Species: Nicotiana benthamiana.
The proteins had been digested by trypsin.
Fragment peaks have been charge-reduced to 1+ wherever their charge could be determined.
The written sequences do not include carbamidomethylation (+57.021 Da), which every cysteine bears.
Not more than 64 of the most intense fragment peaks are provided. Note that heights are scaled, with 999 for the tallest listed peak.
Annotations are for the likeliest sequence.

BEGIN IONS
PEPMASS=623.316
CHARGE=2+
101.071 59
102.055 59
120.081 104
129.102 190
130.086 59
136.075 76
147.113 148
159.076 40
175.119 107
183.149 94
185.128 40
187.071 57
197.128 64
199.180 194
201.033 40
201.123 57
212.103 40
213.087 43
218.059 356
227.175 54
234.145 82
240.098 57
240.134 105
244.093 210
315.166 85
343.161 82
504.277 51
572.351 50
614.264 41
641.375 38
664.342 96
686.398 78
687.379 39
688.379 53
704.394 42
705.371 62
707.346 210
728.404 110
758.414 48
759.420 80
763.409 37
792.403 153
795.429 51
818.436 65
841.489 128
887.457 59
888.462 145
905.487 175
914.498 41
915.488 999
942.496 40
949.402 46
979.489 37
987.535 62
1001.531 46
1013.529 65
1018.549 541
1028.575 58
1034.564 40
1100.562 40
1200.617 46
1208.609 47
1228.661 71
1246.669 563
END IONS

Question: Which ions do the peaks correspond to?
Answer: imm E at 102.06, y1 at 175.12, b2 at 218.06, int. NSI at 315.17, y4 at 504.28, y6 at 704.39, y7 at 818.44, y8 at 915.49, y9 at 1028.58

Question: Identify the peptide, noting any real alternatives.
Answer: GCIPNSISEIR
Posterior probability: 0.99
Could also be: none close